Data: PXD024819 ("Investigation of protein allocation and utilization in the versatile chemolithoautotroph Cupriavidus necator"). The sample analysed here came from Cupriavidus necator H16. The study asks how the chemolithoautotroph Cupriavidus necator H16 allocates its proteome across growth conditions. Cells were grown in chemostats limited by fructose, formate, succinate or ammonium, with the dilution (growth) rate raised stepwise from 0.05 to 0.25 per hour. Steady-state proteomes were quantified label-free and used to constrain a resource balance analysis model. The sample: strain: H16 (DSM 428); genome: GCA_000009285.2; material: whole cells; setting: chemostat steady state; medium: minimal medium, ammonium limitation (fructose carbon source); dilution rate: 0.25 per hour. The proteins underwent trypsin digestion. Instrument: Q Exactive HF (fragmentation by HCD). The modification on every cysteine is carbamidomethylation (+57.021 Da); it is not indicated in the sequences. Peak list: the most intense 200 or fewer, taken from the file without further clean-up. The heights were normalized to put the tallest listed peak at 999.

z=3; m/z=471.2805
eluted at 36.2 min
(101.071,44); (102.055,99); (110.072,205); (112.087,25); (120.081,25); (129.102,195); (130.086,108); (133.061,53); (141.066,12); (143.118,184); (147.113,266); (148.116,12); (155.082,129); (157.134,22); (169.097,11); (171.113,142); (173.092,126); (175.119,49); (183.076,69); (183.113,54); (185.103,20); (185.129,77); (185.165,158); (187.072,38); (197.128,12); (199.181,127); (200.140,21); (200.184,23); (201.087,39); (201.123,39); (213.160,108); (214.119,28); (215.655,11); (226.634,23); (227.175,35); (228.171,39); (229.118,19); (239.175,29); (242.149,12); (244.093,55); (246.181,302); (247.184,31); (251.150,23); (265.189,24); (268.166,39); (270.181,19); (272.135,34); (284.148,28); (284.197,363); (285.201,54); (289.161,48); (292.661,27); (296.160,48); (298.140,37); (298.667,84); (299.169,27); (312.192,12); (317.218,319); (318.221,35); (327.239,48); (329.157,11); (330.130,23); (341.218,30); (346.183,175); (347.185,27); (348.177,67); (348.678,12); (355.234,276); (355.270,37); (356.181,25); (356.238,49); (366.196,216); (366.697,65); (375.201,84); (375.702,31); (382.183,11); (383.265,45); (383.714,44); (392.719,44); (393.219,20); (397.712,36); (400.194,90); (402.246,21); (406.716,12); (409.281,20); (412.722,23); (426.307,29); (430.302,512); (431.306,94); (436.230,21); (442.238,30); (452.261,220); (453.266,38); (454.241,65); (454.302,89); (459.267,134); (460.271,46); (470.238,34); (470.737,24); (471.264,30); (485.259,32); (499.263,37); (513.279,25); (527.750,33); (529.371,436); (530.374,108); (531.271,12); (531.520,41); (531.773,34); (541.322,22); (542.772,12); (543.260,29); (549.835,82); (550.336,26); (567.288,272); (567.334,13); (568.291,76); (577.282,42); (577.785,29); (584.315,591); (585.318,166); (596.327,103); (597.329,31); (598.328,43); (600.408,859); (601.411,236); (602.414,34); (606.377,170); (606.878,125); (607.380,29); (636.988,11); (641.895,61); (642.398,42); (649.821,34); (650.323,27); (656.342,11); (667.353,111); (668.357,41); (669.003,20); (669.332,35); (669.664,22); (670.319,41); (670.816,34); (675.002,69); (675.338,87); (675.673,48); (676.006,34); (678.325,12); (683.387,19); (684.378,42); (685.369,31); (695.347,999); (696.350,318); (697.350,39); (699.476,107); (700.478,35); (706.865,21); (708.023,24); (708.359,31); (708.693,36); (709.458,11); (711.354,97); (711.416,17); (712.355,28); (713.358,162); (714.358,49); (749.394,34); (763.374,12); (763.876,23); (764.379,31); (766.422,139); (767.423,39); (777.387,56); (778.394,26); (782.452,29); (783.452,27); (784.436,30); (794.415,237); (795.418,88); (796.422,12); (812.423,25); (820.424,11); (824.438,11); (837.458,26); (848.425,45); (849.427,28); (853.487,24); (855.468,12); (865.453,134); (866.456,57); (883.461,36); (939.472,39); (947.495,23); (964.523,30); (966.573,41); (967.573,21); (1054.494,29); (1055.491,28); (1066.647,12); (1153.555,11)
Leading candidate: EALRDQVAVLAVK
Match probability: 99%
PTMs: none
Formula: C62H110N18O19
Calculated monoisotopic mass: 1410.8195 Da
Precursor error: +0.1 ppm
Intensity explained: 63%
Backbone bonds with an ion: 10 of 12
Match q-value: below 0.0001
From protein: ATP synthase subunit b (atpF, Q0K5M3)
Position in protein: 118-130
Protein's organism: Cupriavidus necator
Order taken from the database: R4-Q6
Ions assigned:
* 101.071 = immonium Q
* 102.055 = a1
* 112.087 = immonium R-NH3
* 129.102 = y1-H2O
* 130.086 = y1-NH3
* 143.118 = internal VA-CO
* 147.113 = y1
* 148.116 = y1 isotope
* 157.134 = internal AL-CO
* 171.113 = internal VA
* 173.092 = a2
* 183.076 = b2-H2O
* 185.129 = internal AL
* 185.165 = internal VL-CO
* 201.087 = b2
* 213.160 = internal VL
* 215.655 = y4^2
* 226.634 = b4-H2O^2
* 228.171 = y2-H2O
* 244.093 = internal DQ
* 246.181 = y2
* 247.184 = y2 isotope
* 265.189 = y5^2
* 270.181 = internal VAV
* 272.135 = internal RD
* 284.148 = b5-H2O^2
* 284.197 = internal AVL
* 285.201 = internal AVL isotope
* 296.160 = b3-H2O
* 299.169 = internal QVA
* 317.218 = y3
* 318.221 = y3 isotope
* 348.177 = b6-H2O^2
* 348.678 = b6-H2O^2 isotope
* 355.234 = internal AVLA
* 356.238 = internal AVLA isotope
* 383.265 = internal VAVL
* 397.712 = b7-H2O^2
* 400.194 = internal RDQ
* 406.716 = b7^2
* 430.302 = y4
* 431.306 = y4 isotope
* 442.238 = b8^2
* 452.261 = b4-H2O
* 453.266 = b4-H2O isotope
* 499.263 = internal RDQV
* 513.279 = internal LRDQ
* 529.371 = y5
* 530.374 = y5 isotope
* 541.322 = y10-NH3^2
* 549.835 = y10^2
* 550.336 = y10^2 isotope
* 567.288 = b5-H2O
* 568.291 = b5-H2O isotope
* 600.408 = y6
* 601.411 = y6 isotope
* 602.414 = y6 2nd isotope
* 606.377 = y11^2
* 606.878 = y11^2 isotope
* 607.380 = y11^2 2nd isotope
* 641.895 = y12^2
* 642.398 = y12^2 isotope
* 695.347 = b6-H2O
* 696.350 = b6-H2O isotope
* 697.350 = b6-H2O 2nd isotope
* 699.476 = y7
* 700.478 = y7 isotope
* 713.358 = b6
* 714.358 = b6 isotope
* 784.436 = a7
* 794.415 = b7-H2O
* 795.418 = b7-H2O isotope
* 796.422 = b7-H2O 2nd isotope
* 812.423 = b7
* 855.468 = a8
* 865.453 = b8-H2O
* 866.456 = b8-H2O isotope
* 883.461 = b8
* 964.523 = b9-H2O